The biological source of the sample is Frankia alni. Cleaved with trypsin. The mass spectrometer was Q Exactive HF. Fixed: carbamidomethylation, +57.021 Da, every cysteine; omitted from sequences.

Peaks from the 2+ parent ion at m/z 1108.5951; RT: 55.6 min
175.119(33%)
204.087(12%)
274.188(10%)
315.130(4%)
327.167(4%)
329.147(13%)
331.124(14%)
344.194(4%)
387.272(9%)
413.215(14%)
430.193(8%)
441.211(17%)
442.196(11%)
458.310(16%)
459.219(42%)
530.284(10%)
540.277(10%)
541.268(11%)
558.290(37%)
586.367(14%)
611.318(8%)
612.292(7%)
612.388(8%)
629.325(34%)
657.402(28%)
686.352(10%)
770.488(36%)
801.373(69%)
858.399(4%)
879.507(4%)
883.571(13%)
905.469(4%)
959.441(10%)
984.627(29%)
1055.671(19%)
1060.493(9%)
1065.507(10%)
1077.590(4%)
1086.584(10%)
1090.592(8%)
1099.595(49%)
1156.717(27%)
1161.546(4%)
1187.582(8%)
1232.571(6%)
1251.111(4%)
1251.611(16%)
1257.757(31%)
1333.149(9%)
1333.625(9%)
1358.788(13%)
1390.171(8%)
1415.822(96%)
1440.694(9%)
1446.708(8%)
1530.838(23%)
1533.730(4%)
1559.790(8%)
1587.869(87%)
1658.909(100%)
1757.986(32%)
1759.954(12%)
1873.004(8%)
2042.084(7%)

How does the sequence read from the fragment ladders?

At charge 2+, a precursor m/z of 1108.5951 gives a neutral mass of 2215.176 Da.

y series | from C-terminus | start H2O + H+ (19.018):
y1 175.119: +156.101 = R
y2 274.188: +99.069 = V
y3 387.272: +113.084 = L/I
y4 458.310: +71.038 = A
y5 586.367: +128.057 = Q
y6 657.402: +71.035 = A
y7 770.488: +113.086 = L/I
y8 883.571: +113.083 = L/I
y9 984.627: +101.056 = T
y10 1055.671: +71.044 = A
y11 1156.717: +101.046 = T
y12 1257.757: +101.040 = T
y13 1358.788: +101.031 = T
y14 1415.822: +57.034 = G
y15 1530.838: +115.016 = D
y16 1587.869: +57.031 = G
y17 1658.909: +71.040 = A
y18 1757.986: +99.077 = V
y19 1873.004: +115.018 = D
What remains between the final y ion and the whole peptide (MH+)? 343.18 = an unresolved gap

b-ion ladder, read starting at the N-terminus, from a single proton (1.007):
b(n) 344.194: +343.187 = an unresolved gap
b(n) 459.219: +115.025 = D
b(n) 558.290: +99.071 = V
b(n) 629.325: +71.035 = A
b(n) 686.352: +57.027 = G
b(n) 801.373: +115.021 = D
b(n) 858.399: +57.026 = G
b(n) 959.441: +101.042 = T
b(n) 1060.493: +101.052 = T
b(n) 1161.546: +101.053 = T
b(n) 1232.571: +71.025 = A
b(n) 1333.625: +101.054 = T
b(n) 1446.708: +113.083 = L/I
b(n) 1559.790: +113.082 = L/I
b(n) 2042.084: +482.294 = an unresolved gap
Delta mass, final b ion to full peptide (MH+ minus water): 156.09 = R

That gives {343.187}DVAGDGTTTATLLAQALVR; these steps do not settle the rest. I and L are not distinguished.

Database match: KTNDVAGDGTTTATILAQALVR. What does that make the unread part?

343.187: KTN, 343.186 by calculation
Total: 2215.181 Da calculated, 2215.176 Da from the precursor.

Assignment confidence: very strong
Ion assignments:
y1: 175.12
y2: 274.19
b3-17: 327.17
internal NDV: 329.15
internal TND: 331.12
b3: 344.19
y3: 387.27
internal TNDV: 430.19
b4-18: 441.21
b4-17: 442.20
y4: 458.31
b4: 459.22
b5-18: 540.28
b5-17: 541.27
b5: 558.29
y5: 586.37
b6-18: 611.32
b6-17: 612.29
b6: 629.33
y6: 657.40
b7: 686.35
y7: 770.49
b8: 801.37
b9: 858.40
y8: 883.57
b10: 959.44
y9: 984.63
y10: 1055.67
b11: 1060.49
precursor-18^2: 1099.60
y11: 1156.72
b12: 1161.55
b13: 1232.57
y12: 1257.76
b14: 1333.63
y13: 1358.79
y14: 1415.82
b15: 1446.71
y15: 1530.84
b16: 1559.79
y16: 1587.87
y17: 1658.91
y18: 1757.99
y19: 1873.00
b21: 2042.08